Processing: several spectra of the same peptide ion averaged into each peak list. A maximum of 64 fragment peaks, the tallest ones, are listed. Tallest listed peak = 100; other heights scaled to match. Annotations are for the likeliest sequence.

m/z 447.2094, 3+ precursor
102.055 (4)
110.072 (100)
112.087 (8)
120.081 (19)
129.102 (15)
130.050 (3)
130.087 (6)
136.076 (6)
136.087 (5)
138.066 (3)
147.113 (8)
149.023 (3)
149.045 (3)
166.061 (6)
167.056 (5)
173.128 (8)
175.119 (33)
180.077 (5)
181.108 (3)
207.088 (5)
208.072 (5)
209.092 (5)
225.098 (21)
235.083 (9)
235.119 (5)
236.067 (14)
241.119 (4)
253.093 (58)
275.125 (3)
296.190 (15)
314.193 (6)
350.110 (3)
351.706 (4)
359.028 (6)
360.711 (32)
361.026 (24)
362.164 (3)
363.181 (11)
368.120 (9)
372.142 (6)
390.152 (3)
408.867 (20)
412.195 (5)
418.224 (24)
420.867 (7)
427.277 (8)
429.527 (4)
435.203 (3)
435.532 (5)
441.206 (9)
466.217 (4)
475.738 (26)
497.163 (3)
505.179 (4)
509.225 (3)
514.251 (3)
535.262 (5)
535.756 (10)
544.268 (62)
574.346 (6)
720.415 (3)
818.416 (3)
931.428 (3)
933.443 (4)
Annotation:
175.119: y1 +R
296.190: y4++ +FIR
720.415: y5 +E
360.711: y5++
418.224: y6++ +D
475.738: y7++ +D
544.268: y8++ +H
363.181: y8+++
408.867: y9+++ +H
253.093: b2 +DH
390.152: b3 +H
505.179: b4 +D
314.193: y2-NH3
427.277: y3-NH3
574.346: y4-NH3
351.706: y5-H2O++
818.416: y6-NH3
933.443: y7-NH3
535.262: y8-H2O++
535.756: y8-NH3++
235.083: b2-H2O
372.142: b3-H2O
225.098: a2
441.206: parent-H2O+++
275.125: internal-HH
368.120: internal-HDD
497.163: internal-HDDE
102.055: Imm-E
110.072: Imm-H
112.087: Imm-R-NH3
120.081: Imm-F
First choice: DHHDDEFIRR (99%)
Mods: none
Molecular formula: C56H82N20O19
Calculated monoisotopic mass: 1338.6065 Da
Backbone bonds with an ion: 7 of 9
Order not shown by the fragments: F7-R9

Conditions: The biological source of the sample is Escherichia coli. Precursors were fragmented using HCD.